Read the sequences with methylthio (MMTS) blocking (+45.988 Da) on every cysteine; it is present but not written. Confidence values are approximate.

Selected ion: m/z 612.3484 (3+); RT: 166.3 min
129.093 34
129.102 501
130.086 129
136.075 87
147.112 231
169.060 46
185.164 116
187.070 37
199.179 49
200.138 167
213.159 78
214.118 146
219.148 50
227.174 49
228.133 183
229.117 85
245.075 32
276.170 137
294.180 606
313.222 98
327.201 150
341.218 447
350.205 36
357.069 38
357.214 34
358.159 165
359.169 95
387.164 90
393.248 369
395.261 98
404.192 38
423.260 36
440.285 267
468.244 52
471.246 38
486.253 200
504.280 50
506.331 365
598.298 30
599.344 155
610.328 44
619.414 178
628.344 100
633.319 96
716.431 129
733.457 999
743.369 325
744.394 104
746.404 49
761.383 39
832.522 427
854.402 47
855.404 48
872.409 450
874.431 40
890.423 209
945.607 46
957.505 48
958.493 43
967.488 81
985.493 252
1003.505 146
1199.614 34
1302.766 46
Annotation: y1-18 = 129.102; y1-17 = 130.086; y1 = 147.112; b2-18 = 169.060; internal-LV-28 = 185.164; b2 = 187.070; internal-LL-28 = 199.179; internal-NL-28 = 200.138; internal-LV = 213.159; internal-VN = 214.118; internal-LL = 227.174; internal-NL = 228.133; internal-LD = 229.117; internal-DE = 245.075; y2-18 = 276.170; y2 = 294.180; internal-LVN = 327.201; internal-NLL = 341.218; internal-KLD = 357.214; internal-LDE = 358.159; b4-18 = 387.164; y3 = 393.248; internal-LVNL = 440.285; internal-LDEL = 471.246; internal-KLDE = 486.253; internal-FKLD = 504.280; y4 = 506.331; y5 = 619.414; b6-18 = 628.344; y6-17 = 716.431; y6 = 733.457; b7-18 = 743.369; b7 = 761.383; y7 = 832.522; b8-18 = 872.409; b8 = 890.423; y8 = 945.607; b9-18 = 985.493; b9 = 1003.505; y11 = 1302.766
Leading candidate: EGAFKLDELVNLLVFK
Assignment confidence: secure
Elemental formula: C87H139N19O24 | Calculated mass: 1834.0240 Da | Matched intensity: 85%

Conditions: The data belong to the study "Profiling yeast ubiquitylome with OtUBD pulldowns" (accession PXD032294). Sample organism: Saccharomyces cerevisiae. Recorded for this sample: material: whole cell lysate, affinity pulldown eluate; medium: YPD; time: mid-exponential phase. Cleaved with trypsin. Instrument for these spectra: Q Exactive.